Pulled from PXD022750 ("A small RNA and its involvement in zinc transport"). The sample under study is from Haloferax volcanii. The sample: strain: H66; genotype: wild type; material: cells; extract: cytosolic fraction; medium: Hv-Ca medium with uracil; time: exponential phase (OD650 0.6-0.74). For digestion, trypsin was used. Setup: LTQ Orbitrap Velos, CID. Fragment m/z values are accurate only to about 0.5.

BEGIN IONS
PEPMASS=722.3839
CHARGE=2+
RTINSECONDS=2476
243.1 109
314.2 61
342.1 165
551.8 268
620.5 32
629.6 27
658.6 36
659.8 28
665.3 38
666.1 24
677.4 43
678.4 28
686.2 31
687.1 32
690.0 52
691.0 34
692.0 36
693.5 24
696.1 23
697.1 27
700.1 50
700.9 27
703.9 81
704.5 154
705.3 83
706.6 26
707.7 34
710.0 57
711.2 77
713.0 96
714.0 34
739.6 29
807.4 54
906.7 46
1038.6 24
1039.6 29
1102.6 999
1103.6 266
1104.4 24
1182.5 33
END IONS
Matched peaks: y7 (807.4) | y10 (1102.6) | y10++ (551.8) | b3 (243.1) | b4 (342.1) | b11-H2O (1039.6) | a4 (314.2) | y10 M+1 (1103.6)
Candidates, best first:
- NAGVPVVTM(ox)GDVIR (prob. 0.99)
Modifications: oxidation on M9; Chemical formula: C61H106N18O20S; Mass error: -1.3 ppm; Intensity explained: 58%; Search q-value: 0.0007; Protein match: Flagellar hook-basal body complex protein FliE (fliE, A0A558GAD8); Protein's organism: Haloferax volcanii; Neutral mass: 1442.753 Da; Order not fixed by the main ion series: N1-G3, P5-V7, T8-R14